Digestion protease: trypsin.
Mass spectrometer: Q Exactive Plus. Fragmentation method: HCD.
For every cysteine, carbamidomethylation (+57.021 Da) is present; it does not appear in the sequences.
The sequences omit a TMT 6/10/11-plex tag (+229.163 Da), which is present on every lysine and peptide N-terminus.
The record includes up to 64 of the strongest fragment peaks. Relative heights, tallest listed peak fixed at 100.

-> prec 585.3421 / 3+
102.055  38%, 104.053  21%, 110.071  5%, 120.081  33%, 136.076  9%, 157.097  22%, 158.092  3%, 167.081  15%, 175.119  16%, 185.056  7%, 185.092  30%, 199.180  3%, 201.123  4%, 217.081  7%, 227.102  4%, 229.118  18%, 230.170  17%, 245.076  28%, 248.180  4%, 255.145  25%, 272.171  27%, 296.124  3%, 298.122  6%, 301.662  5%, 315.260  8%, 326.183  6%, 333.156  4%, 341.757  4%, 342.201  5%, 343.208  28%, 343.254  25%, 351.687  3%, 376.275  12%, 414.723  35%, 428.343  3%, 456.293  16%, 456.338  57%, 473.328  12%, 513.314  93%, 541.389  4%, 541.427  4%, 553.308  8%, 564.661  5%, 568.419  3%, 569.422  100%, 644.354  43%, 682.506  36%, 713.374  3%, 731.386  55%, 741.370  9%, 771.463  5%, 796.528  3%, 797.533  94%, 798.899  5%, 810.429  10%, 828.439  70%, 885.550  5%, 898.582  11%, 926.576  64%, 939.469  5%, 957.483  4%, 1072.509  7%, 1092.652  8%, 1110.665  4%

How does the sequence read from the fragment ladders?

The precursor sits at m/z 585.3421 with charge 3+, so the neutral mass is 1753.004 Da.

Start at 19.018 (water plus a proton) and follow the y series from the C-terminus:
y1 175.119: +156.101 = R
y2 272.171: +97.052 = P
y3 343.208: +71.037 = A
y4 456.293: +113.085 = L/I
y5 513.314: +57.021 = G
y6 644.354: +131.040 = M
y7 731.386: +87.032 = S
y8 828.439: +97.053 = P
y9 957.483: +129.044 = E
y10 1072.509: +115.026 = D
Last y ion to MH+: 681.50 = an unread stretch

b ions: N-terminus first, starting mass one proton (1.007):
b1 343.254: +342.247 = L/I with the terminal +229.16
b2 456.338: +113.084 = L/I
b3 569.422: +113.084 = L/I
b4 682.506: +113.084 = L/I
b5 797.533: +115.027 = D
b6 926.576: +129.043 = E
b8 1110.665: +184.089 = a gap (could be P + S, in either order)

LLLLDEPSMGLAPR, calculated mass 1753.001 Da, is the peptide that was matched. Telling L from I takes more than these masses.

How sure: 99%
Peak identities:
mz,ion
569.422,b3
797.533,b5
513.314,y5
828.439,y8
926.576,b6
456.338,b2
731.386,y7
644.354,y6
102.055,imm. E
682.506,b4
414.723,y8^2
185.092,internal PS
343.208,y3
245.076,internal DE
272.171,y2
343.254,b1
255.145,y2-NH3
157.097,internal PS-CO
104.053,imm. M
229.118,internal LD
230.170,intact tag
175.119,y1
456.293,y4
167.081,internal PS-H2O
898.582,a6
810.429,y8-H2O
1092.652,b8-H2O
315.260,a1
1072.509,y10
217.081,internal DE-CO
326.183,y3-NH3
342.201,internal LLD
939.469,y9-H2O
1110.665,b8
227.102,internal EP
541.427,a3
957.483,y9
201.123,internal LD-CO
713.374,y7-H2O
428.343,a2
158.092,y1-NH3